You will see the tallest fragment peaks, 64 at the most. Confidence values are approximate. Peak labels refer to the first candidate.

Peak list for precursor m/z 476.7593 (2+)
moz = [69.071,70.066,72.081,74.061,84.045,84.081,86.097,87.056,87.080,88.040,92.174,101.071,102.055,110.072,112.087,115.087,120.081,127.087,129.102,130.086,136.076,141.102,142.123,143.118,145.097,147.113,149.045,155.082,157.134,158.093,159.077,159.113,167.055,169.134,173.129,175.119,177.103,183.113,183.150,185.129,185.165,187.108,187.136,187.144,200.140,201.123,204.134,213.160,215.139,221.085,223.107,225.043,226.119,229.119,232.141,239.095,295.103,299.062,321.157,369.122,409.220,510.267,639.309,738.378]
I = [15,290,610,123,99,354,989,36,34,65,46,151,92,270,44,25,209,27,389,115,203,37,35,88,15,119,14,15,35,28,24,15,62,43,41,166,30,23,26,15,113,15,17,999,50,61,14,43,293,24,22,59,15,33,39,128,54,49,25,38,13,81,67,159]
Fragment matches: {"y1 +R": 175.119, "y3 +AY": 409.220, "y4 +T": 510.267, "y5 +E": 639.309, "y6 +V": 738.378, "b2 +TI": 215.139, "y1-NH3": 158.093, "y2-NH3": 321.157, "a1": 74.061, "a2": 187.144, "internal-IV-CO": 185.165, "internal-VE-CO": 201.123, "internal-IV": 213.160, "internal-VE": 229.119, "immonium V": 72.081, "immonium E-H2O": 84.045, "immonium L/I": 86.097, "immonium E": 102.055, "immonium R-NH3": 112.087, "immonium Y": 136.076}
ID: TIVETAYR
Certainty: 99%
Lower-ranked matches: nothing close
Modified residues: none
Molecular formula: C42H69N11O14
Monoisotopic mass: 951.5025 Da
Matched intensity: 57%
Protein match: Glutamate synthase, small subunit (VSAL_I2563, B6EKZ5)
Position in protein: 123-130
Observed mass: 951.504 Da
Order not shown by the fragments: T1-I2, A6-Y7

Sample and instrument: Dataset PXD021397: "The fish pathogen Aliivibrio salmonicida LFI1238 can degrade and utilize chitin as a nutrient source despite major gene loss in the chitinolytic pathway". Sample source (organism): Aliivibrio salmonicida LFI1238. Sample conditions: strain: LFI1238; medium: minimal medium with 1% beta-chitin as sole carbon source; time: mid-exponential phase. Proteins were digested with trypsin. Acquisition details: instrument Q Exactive, fragmentation HCD.